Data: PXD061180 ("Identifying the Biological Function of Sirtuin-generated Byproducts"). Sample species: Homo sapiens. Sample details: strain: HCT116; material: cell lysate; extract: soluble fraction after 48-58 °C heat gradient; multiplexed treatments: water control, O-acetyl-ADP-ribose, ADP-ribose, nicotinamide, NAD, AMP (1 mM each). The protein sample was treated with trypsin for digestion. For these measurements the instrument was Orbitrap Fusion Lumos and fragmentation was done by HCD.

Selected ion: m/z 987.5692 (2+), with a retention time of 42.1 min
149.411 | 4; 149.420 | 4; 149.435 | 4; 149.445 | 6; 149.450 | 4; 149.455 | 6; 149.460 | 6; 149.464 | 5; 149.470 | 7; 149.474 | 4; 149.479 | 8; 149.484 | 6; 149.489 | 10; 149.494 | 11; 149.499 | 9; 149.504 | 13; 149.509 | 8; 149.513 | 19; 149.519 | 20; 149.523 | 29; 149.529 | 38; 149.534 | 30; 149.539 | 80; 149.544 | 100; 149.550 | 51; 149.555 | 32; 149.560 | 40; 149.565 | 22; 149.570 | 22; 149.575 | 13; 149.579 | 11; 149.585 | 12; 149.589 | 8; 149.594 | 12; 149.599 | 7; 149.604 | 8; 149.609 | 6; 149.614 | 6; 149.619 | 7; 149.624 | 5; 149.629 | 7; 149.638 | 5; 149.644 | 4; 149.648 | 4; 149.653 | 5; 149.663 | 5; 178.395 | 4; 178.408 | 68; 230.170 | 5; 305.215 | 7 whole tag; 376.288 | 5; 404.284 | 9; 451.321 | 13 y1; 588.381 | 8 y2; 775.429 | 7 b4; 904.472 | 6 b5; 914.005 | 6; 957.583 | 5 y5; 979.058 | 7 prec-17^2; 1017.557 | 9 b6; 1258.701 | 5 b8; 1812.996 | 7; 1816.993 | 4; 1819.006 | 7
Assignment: [TMTpro]-QNLDEILQQHK[TMTpro], probability 90%
Modified residues: a TMTpro tag on the N-terminus and a TMTpro tag on K11
Chemical formula: C74[13C]14H146N20[15N]4O26
Error: +2.4 ppm
Backbone bonds with an ion: 6 of 10
Protein: Nuclear receptor corepressor 2 (NCOR2, Q9Y618)